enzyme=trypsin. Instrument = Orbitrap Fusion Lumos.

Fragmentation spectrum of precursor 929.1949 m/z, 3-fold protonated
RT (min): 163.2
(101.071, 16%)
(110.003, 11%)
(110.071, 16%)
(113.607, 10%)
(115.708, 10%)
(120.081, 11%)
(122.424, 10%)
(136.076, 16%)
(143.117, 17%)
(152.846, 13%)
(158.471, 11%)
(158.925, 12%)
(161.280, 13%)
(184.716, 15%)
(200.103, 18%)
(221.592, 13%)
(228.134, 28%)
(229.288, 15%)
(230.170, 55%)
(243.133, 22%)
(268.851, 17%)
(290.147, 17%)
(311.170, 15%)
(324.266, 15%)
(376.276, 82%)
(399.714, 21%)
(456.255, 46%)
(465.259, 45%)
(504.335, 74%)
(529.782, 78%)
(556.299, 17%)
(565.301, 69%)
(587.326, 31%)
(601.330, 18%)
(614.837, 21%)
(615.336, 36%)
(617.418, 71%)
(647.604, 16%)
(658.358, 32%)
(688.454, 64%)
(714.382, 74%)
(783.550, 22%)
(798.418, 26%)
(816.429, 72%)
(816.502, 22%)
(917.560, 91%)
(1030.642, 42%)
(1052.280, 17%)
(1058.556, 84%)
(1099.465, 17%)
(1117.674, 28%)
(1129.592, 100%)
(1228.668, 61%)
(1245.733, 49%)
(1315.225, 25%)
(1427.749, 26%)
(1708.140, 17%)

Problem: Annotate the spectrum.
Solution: 1129.592 = b9, 917.560 = y6, 1058.556 = b8, 376.276 = y1, 504.335 = y2, 816.429 = b6, 617.418 = y3, 688.454 = y4, 1228.668 = b10, 230.170 = tag ion, 1245.733 = y9, 1030.642 = y7, 658.358 = b4, 587.326 = b3, 228.134 = int(VQ), 1117.674 = y8, 798.418 = b6-H2O, 1427.749 = b12, 243.133 = int(LE), 816.502 = y5, 200.103 = int(QA), 101.071 = imm(Q)

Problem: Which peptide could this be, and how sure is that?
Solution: [+229.1629]-EEVAGTLEAVQAIQSITQALQK[+229.1629]
Certainty: 0.99

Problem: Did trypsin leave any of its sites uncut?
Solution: It has none.